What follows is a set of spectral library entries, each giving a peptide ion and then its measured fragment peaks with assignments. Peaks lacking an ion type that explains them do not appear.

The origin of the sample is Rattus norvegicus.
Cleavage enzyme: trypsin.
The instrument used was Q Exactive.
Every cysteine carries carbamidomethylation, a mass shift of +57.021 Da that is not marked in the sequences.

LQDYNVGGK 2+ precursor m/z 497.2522
880.417 [7.1] [y8] / 863.393 [24.3] [y8-NH3] / 752.360 [61.5] [y7] / 637.323 [17.2] [y6] / 474.265 [13.3] [y5] / 393.140 [15.3] [internal DYN] / 360.223 [19.0] [y4] / 278.111 [7.8] [internal YN] /
261.156 [42.0] [y3] / 244.091 [7.0] [internal QD] / 242.150 [13.0] [b2] / 225.121 [11.5] [b2-NH3] / 204.135 [10.2] [y2] / 187.106 [9.6] [y2-NH3] / 147.113 [40.7] [y1] / 136.075 [23.4] [immonium Y] /
130.086 [23.0] [y1-NH3] / 129.102 [100.0] [y1-H2O]
Conf.: confident, 99%